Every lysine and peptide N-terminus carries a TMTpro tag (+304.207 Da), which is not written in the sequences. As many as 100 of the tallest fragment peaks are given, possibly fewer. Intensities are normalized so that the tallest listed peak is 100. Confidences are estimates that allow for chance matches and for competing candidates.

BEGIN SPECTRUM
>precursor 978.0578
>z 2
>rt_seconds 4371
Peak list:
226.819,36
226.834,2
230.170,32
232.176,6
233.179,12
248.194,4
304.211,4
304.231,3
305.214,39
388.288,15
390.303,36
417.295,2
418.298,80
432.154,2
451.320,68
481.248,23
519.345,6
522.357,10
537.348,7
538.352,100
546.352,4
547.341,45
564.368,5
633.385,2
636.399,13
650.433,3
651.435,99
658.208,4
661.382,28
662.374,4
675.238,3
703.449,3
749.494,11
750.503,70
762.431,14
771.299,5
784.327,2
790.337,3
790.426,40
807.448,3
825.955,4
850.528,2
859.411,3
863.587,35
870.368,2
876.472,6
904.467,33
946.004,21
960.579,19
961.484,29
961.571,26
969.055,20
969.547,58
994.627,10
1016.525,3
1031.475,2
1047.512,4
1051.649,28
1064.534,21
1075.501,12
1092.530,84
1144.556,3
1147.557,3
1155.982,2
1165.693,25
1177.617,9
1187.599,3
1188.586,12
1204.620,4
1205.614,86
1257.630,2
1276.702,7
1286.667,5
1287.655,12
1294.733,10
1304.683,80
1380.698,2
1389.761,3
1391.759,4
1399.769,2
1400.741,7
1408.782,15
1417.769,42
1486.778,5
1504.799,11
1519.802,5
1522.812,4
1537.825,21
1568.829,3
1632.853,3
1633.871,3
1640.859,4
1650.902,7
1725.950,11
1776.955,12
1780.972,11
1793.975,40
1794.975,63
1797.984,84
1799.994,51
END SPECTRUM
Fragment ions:
* 451.320 = y1
* 538.352 = y2
* 651.435 = y3
* 750.503 = y4
* 863.587 = y5
* 994.627 = y6
* 1051.649 = y7
* 1165.693 = y8
* 1294.733 = y9
* 1408.782 = y10
* 1537.825 = y11
* 418.298 = b1
* 547.341 = b2
* 661.382 = b3
* 790.426 = b4
* 904.467 = b5
* 961.484 = b6
* 1092.530 = b7
* 1205.614 = b8
* 1304.683 = b9
* 1417.769 = b10
* 1504.799 = b11
* 1391.759 = y10-NH3
* 1519.802 = y11-H2O
* 1075.501 = b7-NH3
* 1187.599 = b8-H2O
* 1188.586 = b8-NH3
* 1286.667 = b9-H2O
* 1287.655 = b9-NH3
* 1400.741 = b10-NH3
* 1486.778 = b11-H2O
* 390.303 = a1
* 519.345 = a2
* 633.385 = a3
* 762.431 = a4
* 876.472 = a5
* 1064.534 = a7
* 1177.617 = a8
* 969.055 = prec-H2O(2+)
* 969.547 = prec-NH3(2+)
* 432.154 = internal-ENGM
* 305.214 = whole tag
Rank 1: IENENGMIVLSK
Estimated confidence: secure
Other contenders: nothing close
Formula: C73[13C]14H149N17[15N]4O26S | Calculated monoisotopic mass: 1954.1054 Da | Precursor mass error: -2.2 ppm | Backbone bonds with an ion: 11 of 11 | Protein: Small ribosomal subunit protein bS1 (rpsA, Q6MP05) | Residues: 109-120 | Protein's organism: Bdellovibrio bacteriovorus | Order not fixed by the main ion series: none

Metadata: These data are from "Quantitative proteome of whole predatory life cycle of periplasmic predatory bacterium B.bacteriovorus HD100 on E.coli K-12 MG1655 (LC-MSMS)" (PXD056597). Derived from Bdellovibrio bacteriovorus HD100. Experimental condition: strain: HD100 and K-12 MG1655; material: cell pellet; genotype: wild type; medium: Ca/HEPES buffer. Cleavage enzyme: trypsin. Data acquired on Orbitrap Fusion Lumos.